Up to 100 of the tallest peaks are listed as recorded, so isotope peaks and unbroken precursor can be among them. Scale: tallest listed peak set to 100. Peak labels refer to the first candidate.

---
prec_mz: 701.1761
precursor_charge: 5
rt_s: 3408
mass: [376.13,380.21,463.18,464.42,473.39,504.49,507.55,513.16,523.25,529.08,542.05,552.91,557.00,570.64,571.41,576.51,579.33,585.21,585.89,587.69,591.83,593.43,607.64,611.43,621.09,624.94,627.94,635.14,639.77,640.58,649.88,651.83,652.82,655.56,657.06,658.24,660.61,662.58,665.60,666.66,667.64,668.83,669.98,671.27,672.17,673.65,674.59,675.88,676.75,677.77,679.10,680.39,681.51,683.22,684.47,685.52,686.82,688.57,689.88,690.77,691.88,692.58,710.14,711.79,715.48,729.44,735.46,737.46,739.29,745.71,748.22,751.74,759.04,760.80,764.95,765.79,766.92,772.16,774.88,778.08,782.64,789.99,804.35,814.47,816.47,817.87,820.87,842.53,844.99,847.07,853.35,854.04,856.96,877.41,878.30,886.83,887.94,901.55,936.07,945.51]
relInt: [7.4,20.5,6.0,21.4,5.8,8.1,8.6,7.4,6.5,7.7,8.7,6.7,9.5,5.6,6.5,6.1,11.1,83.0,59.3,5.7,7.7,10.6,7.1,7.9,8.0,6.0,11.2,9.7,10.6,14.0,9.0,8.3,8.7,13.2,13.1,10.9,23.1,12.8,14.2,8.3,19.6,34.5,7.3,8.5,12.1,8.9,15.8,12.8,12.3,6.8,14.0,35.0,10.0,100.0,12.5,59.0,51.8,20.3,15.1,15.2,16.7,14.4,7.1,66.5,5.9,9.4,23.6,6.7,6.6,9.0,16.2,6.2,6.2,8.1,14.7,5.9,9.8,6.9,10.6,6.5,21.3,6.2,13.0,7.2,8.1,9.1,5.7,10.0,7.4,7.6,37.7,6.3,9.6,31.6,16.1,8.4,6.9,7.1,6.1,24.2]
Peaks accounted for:
mz,ion
877.41,y13²⁺
711.79,y17³⁺
853.35,y21³⁺
945.51,b7
685.52,b11²⁺
Top hit: (+229.16)-SSQQPSTPQQAPPGQPQQGTFVAHK(+42.01)EIK(+229.16) - secure, 98%
Chemical formula: C148[13C]8H247N41[15N]2O48
Monoisotopic mass: 3500.8418 Da
Mass error: +0.7 ppm
Bonds covered: 3 of 27
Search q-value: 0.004
From protein: Zinc finger CCCH domain-containing protein 18 (ZC3H18, Q86VM9)
Protein positions: 790-817
Protein's organism: Homo sapiens
Residues whose order the peaks leave open: S1-T7, P8-A11, P12-Q15, P16-K28

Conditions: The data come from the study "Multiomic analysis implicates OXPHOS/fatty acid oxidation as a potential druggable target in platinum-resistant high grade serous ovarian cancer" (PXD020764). The biological material was derived from Homo sapiens. Sample conditions: material: cells; health: high grade serous ovarian cancer; extract: acetyl-lysine peptide enrichment (acetylome); multiplexed conditions: cell line pairs (platinum-sensitive and resistant), carboplatin 8 h, 24 h or vehicle, plus bridge channel. Protease used: trypsin. Mass spectrometer Orbitrap Fusion, fragmentation CID. Fragment tolerance: 0.5 m/z.